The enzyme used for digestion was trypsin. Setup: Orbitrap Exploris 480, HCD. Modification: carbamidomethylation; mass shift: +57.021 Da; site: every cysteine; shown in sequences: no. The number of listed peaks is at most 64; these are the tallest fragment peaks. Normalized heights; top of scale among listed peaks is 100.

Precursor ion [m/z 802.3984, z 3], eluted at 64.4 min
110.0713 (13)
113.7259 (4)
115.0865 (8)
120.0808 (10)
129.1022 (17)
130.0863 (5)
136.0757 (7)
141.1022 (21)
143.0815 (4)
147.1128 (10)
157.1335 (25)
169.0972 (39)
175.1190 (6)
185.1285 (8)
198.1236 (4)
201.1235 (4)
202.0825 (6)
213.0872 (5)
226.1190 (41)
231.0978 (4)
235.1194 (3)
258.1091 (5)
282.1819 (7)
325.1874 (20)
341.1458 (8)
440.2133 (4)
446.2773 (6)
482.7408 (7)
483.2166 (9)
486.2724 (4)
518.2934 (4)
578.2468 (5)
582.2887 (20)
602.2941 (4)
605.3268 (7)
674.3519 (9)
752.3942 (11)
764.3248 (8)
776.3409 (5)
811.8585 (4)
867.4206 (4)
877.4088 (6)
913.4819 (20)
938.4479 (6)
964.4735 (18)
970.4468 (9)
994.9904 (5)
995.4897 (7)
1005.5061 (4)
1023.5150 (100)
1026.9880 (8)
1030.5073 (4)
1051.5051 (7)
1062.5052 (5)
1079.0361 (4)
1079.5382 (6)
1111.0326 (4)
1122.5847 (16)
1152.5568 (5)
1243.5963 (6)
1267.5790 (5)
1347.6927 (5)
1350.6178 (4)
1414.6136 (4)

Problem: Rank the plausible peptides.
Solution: AIPAIGFIAHM[Oxidation]DTSPDFSGTNVK - 0.99

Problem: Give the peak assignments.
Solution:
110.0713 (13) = imm(H)
113.7259 (4) = none
115.0865 (8) = none
120.0808 (10) = imm(F)
129.1022 (17) = y1-H2O
130.0863 (5) = y1-NH3
136.0757 (7) = none
141.1022 (21) = none
143.0815 (4) = none
147.1128 (10) = y1
157.1335 (25) = a2
169.0972 (39) = none
175.1190 (6) = none
185.1285 (8) = b2
198.1236 (4) = none
201.1235 (4) = none
202.0825 (6) = none
213.0872 (5) = none
226.1190 (41) = none
231.0978 (4) = none
235.1194 (3) = none
258.1091 (5) = none
282.1819 (7) = b3
325.1874 (20) = none
341.1458 (8) = none
440.2133 (4) = none
446.2773 (6) = none
482.7408 (7) = y9²⁺
483.2166 (9) = none
486.2724 (4) = PAIGF internal
518.2934 (4) = y5
578.2468 (5) = none
582.2887 (20) = none
602.2941 (4) = none
605.3268 (7) = y6
674.3519 (9) = none
752.3942 (11) = y7
764.3248 (8) = none
776.3409 (5) = y14²⁺
811.8585 (4) = y15²⁺
867.4206 (4) = y8
877.4088 (6) = none
913.4819 (20) = none
938.4479 (6) = y18-CH4SO²⁺
964.4735 (18) = y9
970.4468 (9) = y18²⁺
994.9904 (5) = y19-CH4SO²⁺
995.4897 (7) = y19-CH4SO²⁺+i
1005.5061 (4) = none
1023.5150 (100) = none
1026.9880 (8) = y19²⁺
1030.5073 (4) = y20-CH4SO²⁺
1051.5051 (7) = y10
1062.5052 (5) = y20²⁺
1079.0361 (4) = y21-CH4SO²⁺
1079.5382 (6) = y21-CH4SO²⁺+i
1111.0326 (4) = y21²⁺
1122.5847 (16) = none
1152.5568 (5) = y11
1243.5963 (6) = none
1267.5790 (5) = y12
1347.6927 (5) = none
1350.6178 (4) = y13-CH4SO
1414.6136 (4) = y13

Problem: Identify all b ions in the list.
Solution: b2 and b3.